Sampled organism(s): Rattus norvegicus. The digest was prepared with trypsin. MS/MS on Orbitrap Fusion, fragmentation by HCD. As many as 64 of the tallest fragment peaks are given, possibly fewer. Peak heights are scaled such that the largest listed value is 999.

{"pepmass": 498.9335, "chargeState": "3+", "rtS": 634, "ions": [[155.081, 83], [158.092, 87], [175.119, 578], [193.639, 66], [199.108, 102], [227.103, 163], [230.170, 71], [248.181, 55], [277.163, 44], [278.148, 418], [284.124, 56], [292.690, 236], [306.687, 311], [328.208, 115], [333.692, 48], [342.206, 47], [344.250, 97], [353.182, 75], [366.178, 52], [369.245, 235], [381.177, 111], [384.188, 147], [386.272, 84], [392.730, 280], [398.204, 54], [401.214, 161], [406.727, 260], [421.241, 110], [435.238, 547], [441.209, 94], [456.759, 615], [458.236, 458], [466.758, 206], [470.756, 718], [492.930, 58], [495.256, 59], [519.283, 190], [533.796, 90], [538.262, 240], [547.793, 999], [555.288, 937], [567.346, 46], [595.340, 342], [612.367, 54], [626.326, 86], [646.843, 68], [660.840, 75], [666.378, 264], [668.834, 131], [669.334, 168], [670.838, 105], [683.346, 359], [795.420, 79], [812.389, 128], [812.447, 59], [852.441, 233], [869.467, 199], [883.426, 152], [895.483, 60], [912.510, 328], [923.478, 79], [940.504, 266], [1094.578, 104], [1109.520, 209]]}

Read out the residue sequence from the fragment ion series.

Precursor (3+) at m/z 498.9335: neutral mass 1493.779 Da.

y ladder (C-terminus first), start = water + proton (19.018):
y1 175.119: +156.101 = R
y3 401.214: +226.095 = a gap consistent with E + P
y4 458.236: +57.022 = G
y5 555.288: +97.052 = P
y6 626.326: +71.038 = A
y7 683.346: +57.020 = G
y8 812.389: +129.043 = E
y9 883.426: +71.037 = A
y11 1109.520: +226.094 = a gap consistent with E + P
Taking the last y ion from MH+ leaves 385.27 = R with the terminal +229.16

Here is the b series, read from the N-terminus and starting from a proton (1.007):
b1 386.272: +385.265 = R with the terminal +229.16
b3 612.367: +226.095 = a gap consistent with E + P
b5 812.447: +200.080 = a gap consistent with A + E
b6 869.467: +57.020 = G
b7 940.504: +71.037 = A
b9 1094.578: +154.074 = a gap consistent with G + P
Whole peptide (MH+, less water) minus the last b ion: 382.20 = residues not identified by this step

These steps get as far as [TMT6plex]-R<226.095>AEGAPG<226.095>R, leaving the gaps open.

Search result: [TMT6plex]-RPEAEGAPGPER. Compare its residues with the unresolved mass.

226.095 Da is PE, whose residues add up to 226.095.
226.095 Da is PE, whose residues add up to 226.095.
Calculated mass 1493.779 Da; observed 1493.779 Da.

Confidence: 99%
Peak annotations: 155.08 [int PG], 158.09 [y1-17], 175.12 [y1], 193.64 [b1^2+], 199.11 [int PE-28], 227.10 [int PE], 230.17 [cleaved tag], 278.15 [y5^2+], 284.12 [int GPE], 306.69 [b3^2+], 333.69 [b4-17^2+], 342.21 [b4^2+], 381.18 [int PGPE], 384.19 [y3-17], 386.27 [b1], 401.21 [y3], 406.73 [b5^2+], 435.24 [b6^2+], 441.21 [y4-17], 458.24 [y4], 470.76 [b7^2+], 492.93 [prec-18^3+], 519.28 [b8^2+], 538.26 [y5-17], 547.79 [b9^2+], 555.29 [y5], 595.34 [b3-17], 612.37 [b3], 626.33 [y6], 660.84 [b11^2+], 666.38 [b4-17], 683.35 [y7], 795.42 [b5-17], 812.39 [y8], 812.45 [b5], 852.44 [b6-17], 869.47 [b6], 883.43 [y9], 912.51 [a7], 923.48 [b7-17], 940.50 [b7], 1094.58 [b9], 1109.52 [y11]